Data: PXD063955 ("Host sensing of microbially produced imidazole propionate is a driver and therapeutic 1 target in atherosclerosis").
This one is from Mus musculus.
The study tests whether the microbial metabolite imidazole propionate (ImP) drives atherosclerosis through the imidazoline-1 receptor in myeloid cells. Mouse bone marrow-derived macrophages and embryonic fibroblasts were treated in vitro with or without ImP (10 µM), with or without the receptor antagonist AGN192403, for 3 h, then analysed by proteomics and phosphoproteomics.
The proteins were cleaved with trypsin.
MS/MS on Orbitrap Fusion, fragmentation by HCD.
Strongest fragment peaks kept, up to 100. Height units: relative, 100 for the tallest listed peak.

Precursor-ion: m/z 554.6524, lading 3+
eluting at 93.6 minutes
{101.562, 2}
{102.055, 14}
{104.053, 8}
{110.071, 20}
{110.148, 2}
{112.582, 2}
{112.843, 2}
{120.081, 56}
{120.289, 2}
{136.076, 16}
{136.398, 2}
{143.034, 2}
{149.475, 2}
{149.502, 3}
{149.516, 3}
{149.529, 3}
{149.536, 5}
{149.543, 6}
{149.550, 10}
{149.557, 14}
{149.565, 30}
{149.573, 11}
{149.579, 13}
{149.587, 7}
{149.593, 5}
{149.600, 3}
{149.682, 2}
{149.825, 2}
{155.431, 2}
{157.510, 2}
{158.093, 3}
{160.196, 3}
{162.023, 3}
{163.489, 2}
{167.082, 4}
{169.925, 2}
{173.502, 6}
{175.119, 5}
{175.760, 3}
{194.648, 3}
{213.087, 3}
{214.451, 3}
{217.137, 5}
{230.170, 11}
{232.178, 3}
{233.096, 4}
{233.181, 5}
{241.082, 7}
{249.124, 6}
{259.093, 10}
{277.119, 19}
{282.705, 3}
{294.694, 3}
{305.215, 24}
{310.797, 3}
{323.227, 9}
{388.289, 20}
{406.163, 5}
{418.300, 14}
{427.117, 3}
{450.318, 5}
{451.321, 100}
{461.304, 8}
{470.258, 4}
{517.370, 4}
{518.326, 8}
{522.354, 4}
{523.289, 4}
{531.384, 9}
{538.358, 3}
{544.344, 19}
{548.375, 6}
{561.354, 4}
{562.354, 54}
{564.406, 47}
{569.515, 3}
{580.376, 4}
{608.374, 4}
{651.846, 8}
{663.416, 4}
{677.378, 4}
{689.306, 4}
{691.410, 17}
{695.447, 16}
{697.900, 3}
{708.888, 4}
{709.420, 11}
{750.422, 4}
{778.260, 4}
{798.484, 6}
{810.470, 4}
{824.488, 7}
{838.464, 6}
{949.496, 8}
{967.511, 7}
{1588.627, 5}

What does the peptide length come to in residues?
Residues: 8.

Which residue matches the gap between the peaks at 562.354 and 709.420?
That is a gap of 147.066, so it matches phenylalanine (F) (residue mass 147.068).

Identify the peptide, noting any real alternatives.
{"EK[+304.2071]FEEMIK[+304.2071]": "secure"}

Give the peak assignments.
451.321	y1
564.406	y2
282.705	y2++
695.447	y3
824.488	y4
562.354	b2
709.420	b3
838.464	b4
967.511	b5
544.344	b2-H2O
691.410	b3-H2O
949.496	b5-H2O
102.055	a1
810.470	a4
241.082	int. EE-H2O
249.124	int. FE-CO
259.093	int. EE
277.119	int. FE
406.163	int. FEE
580.376	int. K[+304.2071]F
104.053	imm(M)
120.081	imm(F)
305.215	tag ion

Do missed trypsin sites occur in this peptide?
Missed cleavage count: 1; located after K2.